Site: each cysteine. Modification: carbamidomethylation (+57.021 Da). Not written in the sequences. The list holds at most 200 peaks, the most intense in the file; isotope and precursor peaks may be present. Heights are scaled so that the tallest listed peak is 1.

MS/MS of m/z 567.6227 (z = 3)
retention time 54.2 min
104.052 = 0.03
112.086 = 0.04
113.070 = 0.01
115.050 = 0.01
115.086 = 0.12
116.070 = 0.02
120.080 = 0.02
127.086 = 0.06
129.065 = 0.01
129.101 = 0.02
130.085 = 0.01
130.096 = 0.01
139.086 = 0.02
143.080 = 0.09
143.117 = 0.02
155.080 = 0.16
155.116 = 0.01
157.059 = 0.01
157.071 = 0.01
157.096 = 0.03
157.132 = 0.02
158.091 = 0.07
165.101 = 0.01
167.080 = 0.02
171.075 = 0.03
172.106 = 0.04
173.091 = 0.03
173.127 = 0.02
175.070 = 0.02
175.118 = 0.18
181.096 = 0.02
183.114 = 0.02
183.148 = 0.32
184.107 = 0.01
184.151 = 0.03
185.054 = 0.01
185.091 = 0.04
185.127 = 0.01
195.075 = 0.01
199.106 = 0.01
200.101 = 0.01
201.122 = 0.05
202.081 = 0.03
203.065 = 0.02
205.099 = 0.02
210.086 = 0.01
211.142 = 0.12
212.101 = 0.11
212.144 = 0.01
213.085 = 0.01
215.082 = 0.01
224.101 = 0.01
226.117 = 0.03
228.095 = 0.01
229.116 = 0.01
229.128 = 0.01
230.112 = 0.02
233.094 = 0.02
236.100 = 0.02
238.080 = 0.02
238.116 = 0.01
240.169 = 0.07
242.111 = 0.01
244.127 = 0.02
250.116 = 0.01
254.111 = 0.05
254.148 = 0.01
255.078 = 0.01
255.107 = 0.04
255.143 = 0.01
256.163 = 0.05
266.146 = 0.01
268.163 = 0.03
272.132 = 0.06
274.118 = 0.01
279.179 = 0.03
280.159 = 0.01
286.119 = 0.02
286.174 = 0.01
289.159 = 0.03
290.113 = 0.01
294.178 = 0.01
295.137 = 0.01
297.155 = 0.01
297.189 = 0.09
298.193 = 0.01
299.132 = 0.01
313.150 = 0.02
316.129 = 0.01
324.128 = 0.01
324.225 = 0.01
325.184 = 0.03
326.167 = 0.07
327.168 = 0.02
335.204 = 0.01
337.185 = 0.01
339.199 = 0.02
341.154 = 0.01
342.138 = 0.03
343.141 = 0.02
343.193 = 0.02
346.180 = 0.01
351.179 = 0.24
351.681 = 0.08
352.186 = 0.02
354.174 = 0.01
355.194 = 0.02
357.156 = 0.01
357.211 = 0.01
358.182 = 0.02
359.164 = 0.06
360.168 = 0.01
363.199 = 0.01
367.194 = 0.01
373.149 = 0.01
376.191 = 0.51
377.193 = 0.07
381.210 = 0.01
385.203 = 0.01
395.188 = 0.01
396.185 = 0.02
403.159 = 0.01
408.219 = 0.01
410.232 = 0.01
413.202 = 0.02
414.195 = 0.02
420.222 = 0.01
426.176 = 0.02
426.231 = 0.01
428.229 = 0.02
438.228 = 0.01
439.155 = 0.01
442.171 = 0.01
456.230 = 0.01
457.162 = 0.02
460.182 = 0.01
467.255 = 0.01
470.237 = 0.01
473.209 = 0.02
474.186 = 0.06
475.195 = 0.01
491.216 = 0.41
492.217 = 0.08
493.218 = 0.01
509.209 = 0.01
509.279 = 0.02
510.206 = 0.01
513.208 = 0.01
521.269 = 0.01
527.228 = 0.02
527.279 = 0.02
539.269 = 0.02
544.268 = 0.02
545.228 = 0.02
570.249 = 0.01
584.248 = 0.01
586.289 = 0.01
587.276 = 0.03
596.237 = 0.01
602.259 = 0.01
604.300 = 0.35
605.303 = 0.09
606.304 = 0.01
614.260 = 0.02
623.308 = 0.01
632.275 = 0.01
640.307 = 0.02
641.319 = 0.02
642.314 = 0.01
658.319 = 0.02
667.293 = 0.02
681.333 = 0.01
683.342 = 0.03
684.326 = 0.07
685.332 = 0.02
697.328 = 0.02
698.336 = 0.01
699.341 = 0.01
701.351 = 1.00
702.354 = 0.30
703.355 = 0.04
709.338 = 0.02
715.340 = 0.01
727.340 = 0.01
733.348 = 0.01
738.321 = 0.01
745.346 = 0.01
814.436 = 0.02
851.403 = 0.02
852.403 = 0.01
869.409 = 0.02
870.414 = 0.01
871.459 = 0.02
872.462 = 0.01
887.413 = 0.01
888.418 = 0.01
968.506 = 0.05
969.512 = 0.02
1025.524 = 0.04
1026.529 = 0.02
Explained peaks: 104.052 [imm M] | 112.086 [imm R-17] | 115.086 [a2] | 127.086 [int GP-28] | 143.080 [b2] | 155.080 [int GP] | 157.132 [int AL-28] | 158.091 [y1-17] | 173.127 [int LS-28] | 175.070 [int DS-28] | 175.118 [y1] | 183.148 [int IP-28] | 184.151 [int IP-28 13C] | 185.054 [int DS-18] | 185.127 [int AL] | 201.122 [int LS] | 202.081 [int SN] | 203.065 [int DS] | 205.099 [int TM-28] | 211.142 [int IP] | 212.101 [int GPG] | 212.144 [int IP 13C] | 215.082 [int TM-18] | 229.116 [int LD] | 233.094 [int TM] | 256.163 [b3] | 268.163 [int PGI] | 272.132 [y2-17] | 286.119 [int MGP] | 289.159 [y2] | 290.113 [int TMG] | 324.225 [int IPL] | 325.184 [b4-18] | 326.167 [int PLD] | 327.168 [int PLD 13C] | 343.141 [int MGPG] | 343.193 [b4] | 351.179 [y6(2+)] | 351.681 [y6(2+) 13C] | 358.182 [y3-18] | 359.164 [y3-17] | 360.168 [y3-17 13C] | 376.191 [y3] | 377.193 [y3 13C] | 413.202 [int PLDS] | 426.231 [b5-18] | 473.209 [y4-18] | 474.186 [y4-17] | 491.216 [y4] | 492.217 [y4 13C] | 493.218 [y4 13C2] | 527.279 [b6-18] | 586.289 [y5-18] | 587.276 [y5-17] | 604.300 [y5] | 605.303 [y5 13C] | 606.304 [y5 13C2] | 658.319 [b7-18] | 683.342 [y6-18] | 684.326 [y6-17] | 685.332 [y6-17 13C] | 701.351 [y6] | 702.354 [y6 13C] | 703.355 [y6 13C2] | 715.340 [b8-18] | 733.348 [b8] | 814.436 [y7] | 869.409 [b10-18] | 870.414 [b10-18 13C] | 871.459 [y8] | 872.462 [y8 13C] | 968.506 [y9] | 969.512 [y9 13C] | 1025.524 [y10] | 1026.529 [y10 13C]
Rank 1: AALSTTMGPGIPLDSNR
P(correct): 0.99
Runners-up: none in contention
Modifications: none | Precursor error: -5.9 ppm | Intensity explained: 74% | Backbone bonds with an ion: 13 of 16 | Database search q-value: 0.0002 | Protein: Large ribosomal subunit protein uL1 (rplA, P48950) | Protein positions: 212-228 | Neutral mass: 1699.846 Da

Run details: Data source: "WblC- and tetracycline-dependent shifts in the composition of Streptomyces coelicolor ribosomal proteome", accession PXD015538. Biological source: Streptomyces coelicolor A3(2). Digest: trypsin. Which instrument and fragmentation? Q Exactive and HCD.